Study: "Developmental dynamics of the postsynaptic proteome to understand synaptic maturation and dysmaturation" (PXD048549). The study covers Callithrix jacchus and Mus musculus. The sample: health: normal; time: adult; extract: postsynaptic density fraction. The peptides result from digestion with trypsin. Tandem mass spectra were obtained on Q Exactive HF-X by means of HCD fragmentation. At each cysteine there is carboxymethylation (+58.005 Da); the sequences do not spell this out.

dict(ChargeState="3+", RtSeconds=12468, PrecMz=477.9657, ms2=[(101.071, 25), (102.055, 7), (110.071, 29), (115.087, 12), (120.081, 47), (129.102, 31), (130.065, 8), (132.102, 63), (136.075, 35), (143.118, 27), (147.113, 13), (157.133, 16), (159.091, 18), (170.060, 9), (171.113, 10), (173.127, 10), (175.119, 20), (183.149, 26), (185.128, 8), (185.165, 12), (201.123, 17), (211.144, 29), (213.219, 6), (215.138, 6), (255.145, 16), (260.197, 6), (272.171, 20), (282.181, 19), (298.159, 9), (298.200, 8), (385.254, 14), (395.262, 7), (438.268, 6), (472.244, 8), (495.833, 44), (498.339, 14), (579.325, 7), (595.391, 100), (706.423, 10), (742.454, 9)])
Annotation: 595.391 -> y5; 101.071 -> imm. Q; 272.171 -> y2; 175.119 -> y1; 282.181 -> PLA internal; 159.091 -> imm. W; 255.145 -> y2-NH3; 498.339 -> y4; 385.254 -> y3; 706.423 -> y6-NH3; 298.200 -> y5 2+; 395.262 -> PLAL internal; 579.325 -> b5-NH3
Possible peptides:
1. WKPLALQPLIPR: 0.90
Modifications: none | Calculated mass: 1430.8762 Da | Mass error: -0.6 ppm | Bond coverage: 5 of 11 | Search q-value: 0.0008 | Measured neutral mass: 1430.875 Da | Order not fixed by the main ion series: W1-Q7